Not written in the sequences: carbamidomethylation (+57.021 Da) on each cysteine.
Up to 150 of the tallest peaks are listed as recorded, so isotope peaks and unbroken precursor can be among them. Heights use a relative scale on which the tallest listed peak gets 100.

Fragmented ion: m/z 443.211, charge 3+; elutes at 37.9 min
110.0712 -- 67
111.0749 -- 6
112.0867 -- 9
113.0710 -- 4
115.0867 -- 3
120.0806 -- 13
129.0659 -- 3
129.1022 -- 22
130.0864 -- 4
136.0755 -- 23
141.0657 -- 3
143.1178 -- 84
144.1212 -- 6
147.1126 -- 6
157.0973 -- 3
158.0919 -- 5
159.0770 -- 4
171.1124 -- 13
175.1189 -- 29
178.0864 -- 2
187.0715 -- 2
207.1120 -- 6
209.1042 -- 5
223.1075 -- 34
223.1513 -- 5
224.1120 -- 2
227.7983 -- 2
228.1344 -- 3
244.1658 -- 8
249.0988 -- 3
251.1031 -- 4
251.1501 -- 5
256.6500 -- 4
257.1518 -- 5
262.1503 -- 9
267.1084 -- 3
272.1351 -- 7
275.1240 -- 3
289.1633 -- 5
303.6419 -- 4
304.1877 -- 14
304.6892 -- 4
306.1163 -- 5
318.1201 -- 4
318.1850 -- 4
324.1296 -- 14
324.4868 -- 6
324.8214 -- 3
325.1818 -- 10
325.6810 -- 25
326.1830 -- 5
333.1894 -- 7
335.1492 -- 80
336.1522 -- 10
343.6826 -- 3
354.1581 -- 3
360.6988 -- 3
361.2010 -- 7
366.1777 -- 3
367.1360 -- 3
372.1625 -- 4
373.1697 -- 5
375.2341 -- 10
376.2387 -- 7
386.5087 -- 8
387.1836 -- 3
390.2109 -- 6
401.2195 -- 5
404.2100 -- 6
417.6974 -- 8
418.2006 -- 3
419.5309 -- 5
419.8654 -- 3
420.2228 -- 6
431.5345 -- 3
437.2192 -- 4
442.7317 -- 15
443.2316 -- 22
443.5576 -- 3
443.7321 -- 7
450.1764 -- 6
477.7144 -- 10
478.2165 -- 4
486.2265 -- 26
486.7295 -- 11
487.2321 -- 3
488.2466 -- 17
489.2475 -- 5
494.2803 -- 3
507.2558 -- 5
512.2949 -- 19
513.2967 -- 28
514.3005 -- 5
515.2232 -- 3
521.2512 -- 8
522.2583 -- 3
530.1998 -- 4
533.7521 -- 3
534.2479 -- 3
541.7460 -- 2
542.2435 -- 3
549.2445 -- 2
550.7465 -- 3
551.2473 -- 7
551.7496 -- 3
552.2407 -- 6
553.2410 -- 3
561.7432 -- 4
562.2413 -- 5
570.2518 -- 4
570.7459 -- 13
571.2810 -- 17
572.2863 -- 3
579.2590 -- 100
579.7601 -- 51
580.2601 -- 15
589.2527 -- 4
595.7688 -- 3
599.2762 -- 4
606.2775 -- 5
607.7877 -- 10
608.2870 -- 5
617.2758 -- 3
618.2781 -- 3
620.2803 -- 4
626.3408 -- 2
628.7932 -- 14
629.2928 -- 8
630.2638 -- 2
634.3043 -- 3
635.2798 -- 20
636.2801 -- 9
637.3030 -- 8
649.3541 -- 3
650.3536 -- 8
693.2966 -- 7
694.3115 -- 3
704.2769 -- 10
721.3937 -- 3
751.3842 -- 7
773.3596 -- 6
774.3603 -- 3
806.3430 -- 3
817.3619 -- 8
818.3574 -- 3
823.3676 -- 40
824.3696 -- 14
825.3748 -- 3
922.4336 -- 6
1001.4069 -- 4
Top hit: AVGEHIDRDCR
Confidence: confident, 99%
Alternative assignments: none
PTMs: only the fixed ones; Theoretical neutral mass: 1326.6099 Da; Explained intensity: 51%; Precursor neutral mass: 1326.611 Da
Ions assigned: {"579.2590": "y9++", "143.1178": "a2", "335.1492": "y2", "110.0712": "H immonium", "579.7601": "y9++ isotope", "175.1189": "y1", "486.2265": "y7++", "129.1022": "int VG-CO", "580.2601": "y9++ 2nd isotope", "628.7932": "y10++", "324.1296": "int GEH", "171.1124": "b2", "570.7459": "y9-NH3++", "486.7295": "y7++ isotope", "336.1522": "y2 isotope", "477.7144": "y7-NH3++", "704.2769": "y5-NH3", "112.0867": "R-NH3 immonium", "817.3619": "y6-NH3", "629.2928": "y10++ isotope", "417.6974": "y6++", "386.5087": "y9+++", "272.1351": "int DR", "111.0749": "H immonium isotope", "450.1764": "y3", "144.1212": "a2 isotope", "419.5309": "y10+++", "158.0919": "y1-NH3", "251.1501": "int HI", "606.2775": "y4", "159.0770": "int GE-CO", "303.6419": "y4++", "570.2518": "y9-H2O++", "318.1201": "y2-NH3", "478.2165": "y7-NH3++ isotope", "589.2527": "y4-NH3", "620.2803": "y10-NH3++", "550.7465": "y8++", "419.8654": "y10+++ isotope", "249.0988": "int EH-H2O", "157.0973": "int VG", "487.2321": "y7++ 2nd isotope", "418.2006": "y6++ isotope", "366.1777": "int HID", "267.1084": "int EH", "228.1344": "b3", "542.2435": "y8-H2O++ isotope", "541.7460": "y8-H2O++", "187.0715": "int GE"}
Apparently also in the isolation window: IIRDHGDMTNR [z=3] - y2 289.1633, y3 390.2109, y4 521.2512, y5 636.2801, y6 693.2966

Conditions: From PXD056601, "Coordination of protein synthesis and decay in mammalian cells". Organism(s): Mus musculus. Digested with trypsin. Recorded with HCD fragmentation (instrument: Orbitrap Exploris 480).